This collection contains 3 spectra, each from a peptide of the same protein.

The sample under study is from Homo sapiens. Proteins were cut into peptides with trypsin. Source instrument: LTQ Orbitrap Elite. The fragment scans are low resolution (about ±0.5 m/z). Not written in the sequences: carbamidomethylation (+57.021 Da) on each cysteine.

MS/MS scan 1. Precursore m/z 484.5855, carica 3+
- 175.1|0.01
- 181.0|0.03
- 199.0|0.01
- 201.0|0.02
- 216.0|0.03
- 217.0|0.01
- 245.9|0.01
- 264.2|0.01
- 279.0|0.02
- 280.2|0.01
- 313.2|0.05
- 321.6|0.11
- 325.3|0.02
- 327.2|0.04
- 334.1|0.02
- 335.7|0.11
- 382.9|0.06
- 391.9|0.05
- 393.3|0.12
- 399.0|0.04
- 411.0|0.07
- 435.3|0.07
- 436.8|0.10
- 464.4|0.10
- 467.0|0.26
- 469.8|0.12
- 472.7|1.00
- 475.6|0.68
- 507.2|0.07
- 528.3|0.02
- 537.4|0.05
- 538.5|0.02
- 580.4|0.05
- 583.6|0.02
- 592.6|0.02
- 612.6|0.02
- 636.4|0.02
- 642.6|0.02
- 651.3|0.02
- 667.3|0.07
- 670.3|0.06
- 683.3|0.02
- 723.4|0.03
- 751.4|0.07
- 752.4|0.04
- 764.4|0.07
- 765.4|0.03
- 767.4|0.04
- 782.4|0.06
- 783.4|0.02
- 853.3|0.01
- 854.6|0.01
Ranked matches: {"IHGQAYDSTTNLK[Label:2H(4)]": "99%"}
Identified fragments:
- 175.1|0.01 "unassigned"
- 181.0|0.03 "unassigned"
- 199.0|0.01 "unassigned"
- 201.0|0.02 "unassigned"
- 216.0|0.03 "unassigned"
- 217.0|0.01 "unassigned"
- 245.9|0.01 "unassigned"
- 264.2|0.01 "y2"
- 279.0|0.02 "unassigned"
- 280.2|0.01 "unassigned"
- 313.2|0.05 "unassigned"
- 321.6|0.11 "unassigned"
- 325.3|0.02 "unassigned"
- 327.2|0.04 "unassigned"
- 334.1|0.02 "y6++"
- 335.7|0.11 "b6++"
- 382.9|0.06 "unassigned"
- 391.9|0.05 "y7++"
- 393.3|0.12 "b7++"
- 399.0|0.04 "unassigned"
- 411.0|0.07 "unassigned"
- 435.3|0.07 "unassigned"
- 436.8|0.10 "b8++"
- 464.4|0.10 "y8-H2O++"
- 467.0|0.26 "unassigned"
- 469.8|0.12 "unassigned"
- 472.7|1.00 "unassigned"
- 475.6|0.68 "unassigned"
- 507.2|0.07 "b5"
- 528.3|0.02 "unassigned"
- 537.4|0.05 "unassigned"
- 538.5|0.02 "unassigned"
- 580.4|0.05 "y5"
- 583.6|0.02 "unassigned"
- 592.6|0.02 "unassigned"
- 612.6|0.02 "unassigned"
- 636.4|0.02 "unassigned"
- 642.6|0.02 "unassigned"
- 651.3|0.02 "unassigned"
- 667.3|0.07 "y6"
- 670.3|0.06 "b6"
- 683.3|0.02 "unassigned"
- 723.4|0.03 "unassigned"
- 751.4|0.07 "unassigned"
- 752.4|0.04 "unassigned"
- 764.4|0.07 "y7-H2O"
- 765.4|0.03 "unassigned"
- 767.4|0.04 "unassigned"
- 782.4|0.06 "y7"
- 783.4|0.02 "y7 isotope"
- 853.3|0.01 "unassigned"
- 854.6|0.01 "unassigned"

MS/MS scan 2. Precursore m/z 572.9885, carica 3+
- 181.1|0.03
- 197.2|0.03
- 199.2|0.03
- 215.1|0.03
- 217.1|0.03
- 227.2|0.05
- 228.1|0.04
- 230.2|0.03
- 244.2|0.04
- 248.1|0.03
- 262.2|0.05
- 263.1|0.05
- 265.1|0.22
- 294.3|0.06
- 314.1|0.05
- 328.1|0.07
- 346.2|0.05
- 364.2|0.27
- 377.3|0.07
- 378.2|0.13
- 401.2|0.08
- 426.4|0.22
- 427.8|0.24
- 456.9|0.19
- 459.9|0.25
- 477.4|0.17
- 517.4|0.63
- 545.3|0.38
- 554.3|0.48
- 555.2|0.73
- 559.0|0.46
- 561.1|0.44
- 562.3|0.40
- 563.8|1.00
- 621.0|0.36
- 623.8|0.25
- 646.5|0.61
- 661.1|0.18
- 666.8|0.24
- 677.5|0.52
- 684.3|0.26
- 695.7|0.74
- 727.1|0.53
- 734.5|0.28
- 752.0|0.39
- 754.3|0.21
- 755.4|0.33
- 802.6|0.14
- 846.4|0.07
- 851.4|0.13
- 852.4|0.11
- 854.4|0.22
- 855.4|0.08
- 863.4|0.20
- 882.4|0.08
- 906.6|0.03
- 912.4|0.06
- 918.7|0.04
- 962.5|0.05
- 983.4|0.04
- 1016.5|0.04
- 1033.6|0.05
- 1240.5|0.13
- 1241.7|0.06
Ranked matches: {"LTGPALMAVEQELVNK[Label:2H(4)]": "99%"}
Identified fragments:
- 181.1|0.03 "unassigned"
- 197.2|0.03 "b2-H2O"
- 199.2|0.03 "unassigned"
- 215.1|0.03 "b2"
- 217.1|0.03 "unassigned"
- 227.2|0.05 "unassigned"
- 228.1|0.04 "unassigned"
- 230.2|0.03 "unassigned"
- 244.2|0.04 "a3"
- 248.1|0.03 "y2-NH3"
- 262.2|0.05 "unassigned"
- 263.1|0.05 "unassigned"
- 265.1|0.22 "y2"
- 294.3|0.06 "unassigned"
- 314.1|0.05 "unassigned"
- 328.1|0.07 "unassigned"
- 346.2|0.05 "y3-H2O"
- 364.2|0.27 "y3"
- 377.3|0.07 "unassigned"
- 378.2|0.13 "b8++"
- 401.2|0.08 "unassigned"
- 426.4|0.22 "unassigned"
- 427.8|0.24 "b9++"
- 456.9|0.19 "unassigned"
- 459.9|0.25 "unassigned"
- 477.4|0.17 "y4"
- 517.4|0.63 "y9++"
- 545.3|0.38 "unassigned"
- 554.3|0.48 "unassigned"
- 555.2|0.73 "unassigned"
- 559.0|0.46 "unassigned"
- 561.1|0.44 "unassigned"
- 562.3|0.40 "unassigned"
- 563.8|1.00 "unassigned"
- 621.0|0.36 "b12++"
- 623.8|0.25 "unassigned"
- 646.5|0.61 "unassigned"
- 661.1|0.18 "unassigned"
- 666.8|0.24 "unassigned"
- 677.5|0.52 "b13++"
- 684.3|0.26 "b7"
- 695.7|0.74 "unassigned"
- 727.1|0.53 "b14++"
- 734.5|0.28 "y6"
- 752.0|0.39 "y14++"
- 754.3|0.21 "unassigned"
- 755.4|0.33 "b8"
- 802.6|0.14 "y15++"
- 846.4|0.07 "y7-NH3"
- 851.4|0.13 "unassigned"
- 852.4|0.11 "unassigned"
- 854.4|0.22 "b9"
- 855.4|0.08 "b9 isotope"
- 863.4|0.20 "y7"
- 882.4|0.08 "unassigned"
- 906.6|0.03 "unassigned"
- 912.4|0.06 "unassigned"
- 918.7|0.04 "unassigned"
- 962.5|0.05 "y8"
- 983.4|0.04 "b10"
- 1016.5|0.04 "y9-NH3"
- 1033.6|0.05 "y9"
- 1240.5|0.13 "b12"
- 1241.7|0.06 "b12 isotope"

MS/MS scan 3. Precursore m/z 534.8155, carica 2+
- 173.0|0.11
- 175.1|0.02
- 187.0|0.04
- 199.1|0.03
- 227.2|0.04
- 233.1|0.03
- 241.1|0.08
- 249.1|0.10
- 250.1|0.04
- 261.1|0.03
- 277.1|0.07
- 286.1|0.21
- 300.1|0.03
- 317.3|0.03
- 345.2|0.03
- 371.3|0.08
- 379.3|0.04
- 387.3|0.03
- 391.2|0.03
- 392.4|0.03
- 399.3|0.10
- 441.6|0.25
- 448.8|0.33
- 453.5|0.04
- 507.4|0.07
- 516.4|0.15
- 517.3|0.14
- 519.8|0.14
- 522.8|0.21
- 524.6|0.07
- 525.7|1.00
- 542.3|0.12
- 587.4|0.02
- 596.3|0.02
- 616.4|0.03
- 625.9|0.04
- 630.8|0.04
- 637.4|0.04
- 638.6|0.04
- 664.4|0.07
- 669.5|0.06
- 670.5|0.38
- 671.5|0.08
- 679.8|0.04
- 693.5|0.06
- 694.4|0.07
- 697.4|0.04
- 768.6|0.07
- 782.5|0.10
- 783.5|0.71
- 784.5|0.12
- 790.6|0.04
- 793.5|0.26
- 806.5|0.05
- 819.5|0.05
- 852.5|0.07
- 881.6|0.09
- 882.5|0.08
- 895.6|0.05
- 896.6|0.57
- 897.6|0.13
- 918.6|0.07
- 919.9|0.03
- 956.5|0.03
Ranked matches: {"TAIIQYEVK[Label:2H(4)]": "99%"}
Identified fragments:
- 173.0|0.11 "b2"
- 175.1|0.02 "unassigned"
- 187.0|0.04 "unassigned"
- 199.1|0.03 "unassigned"
- 227.2|0.04 "unassigned"
- 233.1|0.03 "unassigned"
- 241.1|0.08 "unassigned"
- 249.1|0.10 "unassigned"
- 250.1|0.04 "unassigned"
- 261.1|0.03 "unassigned"
- 277.1|0.07 "unassigned"
- 286.1|0.21 "b3"
- 300.1|0.03 "unassigned"
- 317.3|0.03 "unassigned"
- 345.2|0.03 "unassigned"
- 371.3|0.08 "a4"
- 379.3|0.04 "y3"
- 387.3|0.03 "unassigned"
- 391.2|0.03 "unassigned"
- 392.4|0.03 "unassigned"
- 399.3|0.10 "b4"
- 441.6|0.25 "unassigned"
- 448.8|0.33 "y7++"
- 453.5|0.04 "unassigned"
- 507.4|0.07 "unassigned"
- 516.4|0.15 "unassigned"
- 517.3|0.14 "unassigned"
- 519.8|0.14 "unassigned"
- 522.8|0.21 "unassigned"
- 524.6|0.07 "unassigned"
- 525.7|1.00 "p-H2O++"
- 542.3|0.12 "y4"
- 587.4|0.02 "unassigned"
- 596.3|0.02 "unassigned"
- 616.4|0.03 "unassigned"
- 625.9|0.04 "unassigned"
- 630.8|0.04 "unassigned"
- 637.4|0.04 "unassigned"
- 638.6|0.04 "unassigned"
- 664.4|0.07 "unassigned"
- 669.5|0.06 "unassigned"
- 670.5|0.38 "y5"
- 671.5|0.08 "y5 isotope"
- 679.8|0.04 "unassigned"
- 693.5|0.06 "unassigned"
- 694.4|0.07 "unassigned"
- 697.4|0.04 "unassigned"
- 768.6|0.07 "unassigned"
- 782.5|0.10 "unassigned"
- 783.5|0.71 "y6"
- 784.5|0.12 "y6 isotope"
- 790.6|0.04 "unassigned"
- 793.5|0.26 "unassigned"
- 806.5|0.05 "unassigned"
- 819.5|0.05 "b7"
- 852.5|0.07 "unassigned"
- 881.6|0.09 "unassigned"
- 882.5|0.08 "unassigned"
- 895.6|0.05 "unassigned"
- 896.6|0.57 "y7"
- 897.6|0.13 "y7 isotope"
- 918.6|0.07 "b8"
- 919.9|0.03 "unassigned"
- 956.5|0.03 "unassigned"

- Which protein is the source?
  Zinc finger MYM-type protein 1 (ZMYM1, Q5SVZ6).

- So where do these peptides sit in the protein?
  TAIIQYEVK (196-204), IHGQAYDSTTNLK (711-723), LTGPALMAVEQELVNK (1106-1121).

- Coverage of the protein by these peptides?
  Coverage 3% (38/1142 residues).